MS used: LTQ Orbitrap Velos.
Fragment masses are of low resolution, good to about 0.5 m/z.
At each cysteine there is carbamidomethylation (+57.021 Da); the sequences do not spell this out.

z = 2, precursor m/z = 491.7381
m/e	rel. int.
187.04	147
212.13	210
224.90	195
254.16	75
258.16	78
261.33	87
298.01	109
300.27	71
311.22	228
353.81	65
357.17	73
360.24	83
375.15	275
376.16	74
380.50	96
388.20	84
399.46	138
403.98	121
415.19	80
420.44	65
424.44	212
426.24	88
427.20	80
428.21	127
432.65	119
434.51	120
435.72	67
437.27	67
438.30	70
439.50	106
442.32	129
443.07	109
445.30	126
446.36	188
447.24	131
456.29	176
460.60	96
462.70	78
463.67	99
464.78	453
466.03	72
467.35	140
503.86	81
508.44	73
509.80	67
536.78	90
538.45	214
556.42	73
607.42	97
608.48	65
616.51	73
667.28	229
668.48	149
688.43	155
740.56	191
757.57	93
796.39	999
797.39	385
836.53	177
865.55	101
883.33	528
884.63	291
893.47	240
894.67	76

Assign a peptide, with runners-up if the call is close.
VSKGAPS(ph)EK
Match confidence: 95%

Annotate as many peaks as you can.
187.04 (b2); 258.16 (y2-H2O); 426.24 (b5-NH3 or y3-NH3); 442.32 (y4-H3PO4 or y8²⁺); 796.39 (y7); 797.39 (y7+i); 836.53 (b8); 883.33 (y8)

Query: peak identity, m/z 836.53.
Identity of m/z 836.53: b8 - the first 8 residues (VSKGAPSE), charge 1+.

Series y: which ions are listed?
y7 and y8.

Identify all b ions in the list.
b2 and b8.